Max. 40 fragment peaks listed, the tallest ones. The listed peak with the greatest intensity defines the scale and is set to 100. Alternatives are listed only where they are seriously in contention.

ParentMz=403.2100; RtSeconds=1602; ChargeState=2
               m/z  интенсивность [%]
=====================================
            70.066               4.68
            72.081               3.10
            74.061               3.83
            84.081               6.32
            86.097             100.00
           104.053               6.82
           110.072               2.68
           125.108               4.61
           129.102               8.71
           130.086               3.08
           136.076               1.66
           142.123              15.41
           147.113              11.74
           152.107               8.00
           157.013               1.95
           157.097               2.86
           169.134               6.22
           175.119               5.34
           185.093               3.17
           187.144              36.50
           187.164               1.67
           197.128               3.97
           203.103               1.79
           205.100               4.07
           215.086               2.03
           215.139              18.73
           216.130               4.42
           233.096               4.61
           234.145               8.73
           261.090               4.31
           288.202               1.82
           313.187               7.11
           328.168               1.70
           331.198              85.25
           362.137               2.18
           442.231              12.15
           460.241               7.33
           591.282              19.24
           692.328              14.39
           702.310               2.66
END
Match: LTMEPSK
Estimated confidence: firm
Alternatives: -
Formula: C34H60N8O12S; Intensity explained: 86%; Protein match: Dihydrolipoyl dehydrogenase (GCSL, D8LBF4); Location: 285-291; Taxon: Ectocarpus siliculosus; Order not fixed by the main ion series: none
Peak labels: imm. P at 70.07 | imm. T at 74.06 | imm. K-NH3 at 84.08 | imm. L/I at 86.10 | imm. M at 104.05 | y1-H2O at 129.10 | y1-NH3 at 130.09 | y1 at 147.11 | int PS-CO at 157.10 | int PS at 185.09 | a2 at 187.14 | b2-H2O at 197.13 | int TM-CO at 205.10 | int TM-H2O at 215.09 | b2 at 215.14 | int TM at 233.10 | y2 at 234.15 | int ME at 261.09 | y3-H2O at 313.19 | b3-H2O at 328.17 | y3 at 331.20 | int TME at 362.14 | y4-H2O at 442.23 | y4 at 460.24 | y5 at 591.28 | y6 at 692.33

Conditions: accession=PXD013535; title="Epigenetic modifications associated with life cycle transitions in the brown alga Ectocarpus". Taxonomy: Ectocarpus siliculosus. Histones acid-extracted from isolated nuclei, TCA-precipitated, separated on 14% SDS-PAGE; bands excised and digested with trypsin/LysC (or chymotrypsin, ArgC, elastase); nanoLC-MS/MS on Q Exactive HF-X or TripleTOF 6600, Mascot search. The digest was prepared with trypsin. Setup: Q Exactive HF-X, HCD.